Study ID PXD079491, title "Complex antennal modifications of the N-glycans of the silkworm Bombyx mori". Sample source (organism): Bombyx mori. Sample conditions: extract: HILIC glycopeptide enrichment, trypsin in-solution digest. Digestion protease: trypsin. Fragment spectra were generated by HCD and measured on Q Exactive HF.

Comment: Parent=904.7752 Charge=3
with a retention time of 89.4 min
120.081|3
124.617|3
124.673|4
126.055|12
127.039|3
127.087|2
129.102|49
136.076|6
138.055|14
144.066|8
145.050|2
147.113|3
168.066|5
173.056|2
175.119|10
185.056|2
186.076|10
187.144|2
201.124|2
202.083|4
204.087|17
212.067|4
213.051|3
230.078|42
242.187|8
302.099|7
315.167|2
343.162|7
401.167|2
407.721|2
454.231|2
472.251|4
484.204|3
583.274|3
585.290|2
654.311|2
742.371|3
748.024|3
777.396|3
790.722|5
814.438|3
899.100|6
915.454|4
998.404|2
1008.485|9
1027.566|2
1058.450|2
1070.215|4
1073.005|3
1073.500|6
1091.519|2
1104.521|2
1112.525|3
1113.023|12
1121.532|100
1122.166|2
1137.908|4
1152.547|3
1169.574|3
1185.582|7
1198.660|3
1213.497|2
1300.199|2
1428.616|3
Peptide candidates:
1. DNLKPEGEFEQQKPEEWRPAER (0.99)
Mods: none
Molecular formula: C118H178N34O40
Calculated mass: 2711.2940 Da
Intensity explained: 56%
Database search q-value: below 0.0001
Neutral mass: 2711.304 Da
Peak labels: 1121.53 y18 2+ | 230.08 b2 | 1113.02 y18-NH3 2+ | 175.12 y1 | 1008.49 y16 2+ | 242.19 internal-LK | 1185.58 y19 2+ | 343.16 b3 | 1073.50 y17 2+ 13C | 899.10 precursor-NH3 3+ | 790.72 y19 3+ | 472.25 y4 | 212.07 b2-H2O | 202.08 a2 | 915.45 y14 2+ | 1152.55 y9-NH3 | 1169.57 y9 | 1073.01 y17 2+ | 777.40 y12 2+ | 213.05 b2-NH3 | 814.44 y6 | 120.08 immonium F | 1112.53 b18-NH3 2+ | 315.17 a3 | 585.29 y9 2+ | 454.23 b4-NH3 | 407.72 y6 2+